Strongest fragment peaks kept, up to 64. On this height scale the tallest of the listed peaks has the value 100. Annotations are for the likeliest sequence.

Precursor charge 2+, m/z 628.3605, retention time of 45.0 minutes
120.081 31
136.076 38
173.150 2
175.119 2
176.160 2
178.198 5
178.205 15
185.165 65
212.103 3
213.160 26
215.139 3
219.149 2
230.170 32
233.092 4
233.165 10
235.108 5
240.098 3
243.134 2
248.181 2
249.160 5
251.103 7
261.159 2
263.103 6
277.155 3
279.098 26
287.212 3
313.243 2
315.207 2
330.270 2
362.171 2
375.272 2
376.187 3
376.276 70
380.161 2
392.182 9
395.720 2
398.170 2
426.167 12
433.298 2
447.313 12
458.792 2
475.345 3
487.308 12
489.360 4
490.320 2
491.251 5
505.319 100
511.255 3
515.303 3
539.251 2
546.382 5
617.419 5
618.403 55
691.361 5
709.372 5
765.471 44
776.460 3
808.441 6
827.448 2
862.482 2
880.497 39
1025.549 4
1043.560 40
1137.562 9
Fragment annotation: y(1) 376.276; y(2) 505.319; y(3) 618.403; y(4) 765.471; y(5) 880.497; y(6) 1043.560; b(2) 213.160; b(4) 491.251; y(2)-H2O 487.308; y(5)-H2O 862.482; y(6)-H2O 1025.549; a(2) 185.165; internal-IE-CO 215.139; internal-FI-CO 233.165; internal-DF-CO 235.108; internal-IE 243.134; internal-IY-CO 249.160; internal-YD-CO 251.103; internal-FI 261.159; internal-DF 263.103; internal-IY 277.155; internal-YD 279.098; internal-DFI 376.187; internal-IYD 392.182; internal-YDF 426.167; internal-IYDF 539.251; Imm-F 120.081; Imm-Y 136.076; whole tag 230.170
Peptide call: VIYDFIEK(+229.16) - 99%
Modifications: a TMT 6/10/11-plex tag on K8; Formula: C58[13C]4H95N10[15N]O16; Calculated monoisotopic mass: 1254.7063 Da; Explained intensity: 84%; Bonds covered: 6 of 7; Taxon: Mus musculus; Order not shown by the fragments: V1-I2

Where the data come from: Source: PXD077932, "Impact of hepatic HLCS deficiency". Taxon: Mus musculus. Experimental condition: run type: fraction series; material: liver; genotype: Hlcs floxed; time: 24 h fasted; tmt mix: eGFP-injected control and iCre-injected Hlcs liver knockout; fraction: 1. Digestion of the proteins employed trypsin. How were the spectra acquired? On Orbitrap Fusion Lumos, using HCD.